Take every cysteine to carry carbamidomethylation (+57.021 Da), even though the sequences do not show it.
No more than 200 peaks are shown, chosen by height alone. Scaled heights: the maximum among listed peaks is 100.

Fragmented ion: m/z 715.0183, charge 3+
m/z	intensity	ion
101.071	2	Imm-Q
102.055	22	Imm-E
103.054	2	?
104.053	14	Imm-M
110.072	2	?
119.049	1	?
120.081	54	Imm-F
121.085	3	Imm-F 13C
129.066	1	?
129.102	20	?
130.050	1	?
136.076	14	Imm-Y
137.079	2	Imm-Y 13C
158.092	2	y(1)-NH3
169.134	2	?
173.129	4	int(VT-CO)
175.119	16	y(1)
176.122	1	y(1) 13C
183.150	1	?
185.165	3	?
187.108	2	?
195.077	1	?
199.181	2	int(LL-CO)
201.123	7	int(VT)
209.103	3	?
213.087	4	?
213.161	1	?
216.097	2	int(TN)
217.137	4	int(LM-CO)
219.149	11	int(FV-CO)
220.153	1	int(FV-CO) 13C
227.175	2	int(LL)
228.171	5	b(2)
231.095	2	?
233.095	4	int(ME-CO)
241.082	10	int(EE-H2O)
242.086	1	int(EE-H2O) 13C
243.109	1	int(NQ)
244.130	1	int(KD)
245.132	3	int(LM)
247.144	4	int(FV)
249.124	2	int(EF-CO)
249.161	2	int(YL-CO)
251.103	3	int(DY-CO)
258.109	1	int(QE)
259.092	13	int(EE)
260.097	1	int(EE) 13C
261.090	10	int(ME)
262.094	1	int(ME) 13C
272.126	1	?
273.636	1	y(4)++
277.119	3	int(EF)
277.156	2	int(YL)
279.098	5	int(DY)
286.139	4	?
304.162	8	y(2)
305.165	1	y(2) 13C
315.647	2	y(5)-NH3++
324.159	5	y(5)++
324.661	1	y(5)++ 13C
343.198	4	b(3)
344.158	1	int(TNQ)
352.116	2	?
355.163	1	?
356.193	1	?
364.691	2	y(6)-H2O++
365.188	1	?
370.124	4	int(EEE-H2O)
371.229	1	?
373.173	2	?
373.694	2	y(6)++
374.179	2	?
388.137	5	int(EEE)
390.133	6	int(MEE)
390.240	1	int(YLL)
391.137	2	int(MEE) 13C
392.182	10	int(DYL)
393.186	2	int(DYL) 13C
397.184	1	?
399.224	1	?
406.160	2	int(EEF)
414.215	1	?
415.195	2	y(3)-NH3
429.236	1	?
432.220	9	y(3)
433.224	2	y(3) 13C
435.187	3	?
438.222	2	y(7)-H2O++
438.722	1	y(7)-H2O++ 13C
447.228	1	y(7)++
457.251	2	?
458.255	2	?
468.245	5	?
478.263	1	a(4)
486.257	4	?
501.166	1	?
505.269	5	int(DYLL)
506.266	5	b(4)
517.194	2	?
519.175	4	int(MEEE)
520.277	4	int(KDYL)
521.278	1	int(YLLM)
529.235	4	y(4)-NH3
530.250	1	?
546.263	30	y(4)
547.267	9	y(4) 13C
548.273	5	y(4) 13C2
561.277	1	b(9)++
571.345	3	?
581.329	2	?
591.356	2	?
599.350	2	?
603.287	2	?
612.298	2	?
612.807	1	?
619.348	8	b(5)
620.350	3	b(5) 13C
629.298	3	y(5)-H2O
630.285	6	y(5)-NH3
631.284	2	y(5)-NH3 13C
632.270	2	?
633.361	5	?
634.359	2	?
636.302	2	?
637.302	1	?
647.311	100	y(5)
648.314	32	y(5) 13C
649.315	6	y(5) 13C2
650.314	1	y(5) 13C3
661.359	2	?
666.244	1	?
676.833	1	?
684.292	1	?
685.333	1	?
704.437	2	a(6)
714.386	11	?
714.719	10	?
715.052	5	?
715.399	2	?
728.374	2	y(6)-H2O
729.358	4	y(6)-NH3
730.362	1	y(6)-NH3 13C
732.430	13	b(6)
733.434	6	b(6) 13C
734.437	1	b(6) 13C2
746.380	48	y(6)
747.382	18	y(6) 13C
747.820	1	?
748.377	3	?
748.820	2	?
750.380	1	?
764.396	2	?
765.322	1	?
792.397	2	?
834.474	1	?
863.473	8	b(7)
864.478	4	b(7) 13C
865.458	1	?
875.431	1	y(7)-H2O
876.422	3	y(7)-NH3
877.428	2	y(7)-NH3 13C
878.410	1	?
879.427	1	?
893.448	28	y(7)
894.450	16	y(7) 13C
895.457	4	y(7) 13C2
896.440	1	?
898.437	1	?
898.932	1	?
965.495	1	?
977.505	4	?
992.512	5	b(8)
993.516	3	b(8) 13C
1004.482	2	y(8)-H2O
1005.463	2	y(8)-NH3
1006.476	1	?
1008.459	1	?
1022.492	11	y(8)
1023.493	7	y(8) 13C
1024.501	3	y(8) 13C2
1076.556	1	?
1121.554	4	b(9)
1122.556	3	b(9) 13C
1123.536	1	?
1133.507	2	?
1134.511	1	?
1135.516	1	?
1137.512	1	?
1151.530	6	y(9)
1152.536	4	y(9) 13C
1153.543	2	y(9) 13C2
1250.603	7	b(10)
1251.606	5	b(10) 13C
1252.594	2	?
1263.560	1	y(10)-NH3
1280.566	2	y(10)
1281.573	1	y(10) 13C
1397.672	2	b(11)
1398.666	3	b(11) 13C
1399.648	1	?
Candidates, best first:
- VKDYLLMEEEFVTNQER, 0.98
Modified residues: none
Theoretical neutral mass: 2142.0303 Da
Bonds covered: 15 of 16
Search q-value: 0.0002
Protein match: AAA+ ATPase domain-containing protein (AXG93_1952s1040, A0A176WL91)
Residues: 72-88
Precursor neutral mass: 2142.033 Da

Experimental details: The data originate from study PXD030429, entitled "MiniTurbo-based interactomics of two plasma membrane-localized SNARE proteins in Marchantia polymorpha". The biological source of the sample is Marchantia polymorpha. Protease used: trypsin. Precursors were fragmented using HCD; instrument: Q Exactive.